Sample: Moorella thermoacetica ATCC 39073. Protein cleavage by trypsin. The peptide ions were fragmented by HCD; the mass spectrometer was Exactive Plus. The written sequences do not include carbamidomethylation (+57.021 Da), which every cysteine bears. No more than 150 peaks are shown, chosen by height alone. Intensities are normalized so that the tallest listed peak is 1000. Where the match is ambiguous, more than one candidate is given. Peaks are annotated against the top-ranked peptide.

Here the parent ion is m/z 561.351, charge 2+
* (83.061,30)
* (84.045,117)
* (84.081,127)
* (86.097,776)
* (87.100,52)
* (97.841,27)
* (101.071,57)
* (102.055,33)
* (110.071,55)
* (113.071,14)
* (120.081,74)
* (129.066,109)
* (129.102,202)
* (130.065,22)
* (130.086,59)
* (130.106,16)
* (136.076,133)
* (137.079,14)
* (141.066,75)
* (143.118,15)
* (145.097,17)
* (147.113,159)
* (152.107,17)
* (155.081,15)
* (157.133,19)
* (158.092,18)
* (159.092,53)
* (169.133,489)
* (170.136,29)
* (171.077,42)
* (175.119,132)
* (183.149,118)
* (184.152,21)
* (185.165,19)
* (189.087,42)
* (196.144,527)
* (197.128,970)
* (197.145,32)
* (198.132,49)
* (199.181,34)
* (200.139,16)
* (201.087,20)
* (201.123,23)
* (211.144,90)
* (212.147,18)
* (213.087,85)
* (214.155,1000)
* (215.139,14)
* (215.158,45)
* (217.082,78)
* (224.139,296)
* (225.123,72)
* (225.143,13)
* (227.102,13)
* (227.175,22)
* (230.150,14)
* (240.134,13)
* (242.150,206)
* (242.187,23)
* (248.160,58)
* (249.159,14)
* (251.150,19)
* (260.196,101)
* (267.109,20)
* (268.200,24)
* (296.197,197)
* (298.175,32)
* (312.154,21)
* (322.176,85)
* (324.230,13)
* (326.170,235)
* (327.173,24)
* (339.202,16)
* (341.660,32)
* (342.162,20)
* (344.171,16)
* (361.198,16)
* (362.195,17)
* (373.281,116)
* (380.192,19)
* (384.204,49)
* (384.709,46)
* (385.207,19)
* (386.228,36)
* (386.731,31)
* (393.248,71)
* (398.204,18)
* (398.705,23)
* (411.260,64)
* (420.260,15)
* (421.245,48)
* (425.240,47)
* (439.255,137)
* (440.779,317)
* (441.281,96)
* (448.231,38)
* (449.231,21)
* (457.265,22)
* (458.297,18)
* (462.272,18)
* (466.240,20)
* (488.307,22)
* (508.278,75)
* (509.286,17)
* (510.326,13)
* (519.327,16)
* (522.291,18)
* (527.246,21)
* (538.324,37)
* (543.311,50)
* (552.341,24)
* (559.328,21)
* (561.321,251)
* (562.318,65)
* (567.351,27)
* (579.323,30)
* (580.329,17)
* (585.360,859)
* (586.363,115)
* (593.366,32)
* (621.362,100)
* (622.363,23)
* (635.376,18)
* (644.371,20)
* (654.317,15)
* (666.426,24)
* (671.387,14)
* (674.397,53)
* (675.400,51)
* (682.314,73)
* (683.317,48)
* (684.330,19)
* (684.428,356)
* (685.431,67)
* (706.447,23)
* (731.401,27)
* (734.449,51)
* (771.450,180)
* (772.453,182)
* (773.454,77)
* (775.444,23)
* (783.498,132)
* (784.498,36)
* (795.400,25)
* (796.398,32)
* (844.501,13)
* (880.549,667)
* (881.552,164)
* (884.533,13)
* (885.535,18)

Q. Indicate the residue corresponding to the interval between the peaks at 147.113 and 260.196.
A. Observed difference: 113.083. Matching residue: leucine or isoleucine (L/I). Residue mass: 113.084.

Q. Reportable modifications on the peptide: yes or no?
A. Modifications to report: none.

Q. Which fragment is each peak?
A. y1 at 147.11, y2 at 260.20, y3 at 373.28, y4 at 488.31, y5 at 585.36, y6 at 684.43, y7 at 783.50, y8 at 880.55, y8 2+ at 440.78, b2 at 242.15, b3 at 339.20, y1-H2O at 129.10, y1-NH3 at 130.09, y2-H2O at 242.19, y5-H2O at 567.35, b2-H2O at 224.14, b2-NH3 at 225.12, b3-NH3 at 322.18, b4-H2O at 420.26, b4-NH3 at 421.25, b5-H2O at 519.33, b7-H2O at 731.40, a1 at 101.07, a2 at 214.16, parent-H2O 2+ at 552.34, int. PV-CO at 169.13, int. LP-CO at 183.15, int. PV at 197.13, int. IL-CO at 199.18, int. LP at 211.14, int. PD at 213.09, int. IL at 227.18, int. PVV at 296.20, int. VPD at 312.15, int. PDI at 326.17, int. PVVP at 393.25, int. VPDI at 425.24, int. PDIL at 439.26, int. PVVPD at 508.28, int. PVVPDI at 621.36, imm(Q-NH3) at 84.05, imm(K-NH3) at 84.08, imm(L/I) at 86.10, imm(L/I) isotope at 87.10, y1-H2O isotope at 130.11, int. PV-CO isotope at 170.14, int. LP-CO isotope at 184.15, int. PV isotope at 198.13, int. LP isotope at 212.15, a2 isotope at 215.16, b2-H2O isotope at 225.14, int. PDI isotope at 327.17, y8 2+ isotope at 441.28, int. PVVPD isotope at 509.29, y5 isotope at 586.36, int. PVVPDI isotope at 622.36, y6 isotope at 685.43, y7 isotope at 784.50, y8 isotope at 881.55

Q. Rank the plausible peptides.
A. QLPVVPDILK 99%

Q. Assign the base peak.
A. m/z 214.155 is a2: the first 2 residues (QL), charge 1+, minus CO.

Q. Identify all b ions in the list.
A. b2 and b3.

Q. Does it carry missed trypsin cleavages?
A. There are none.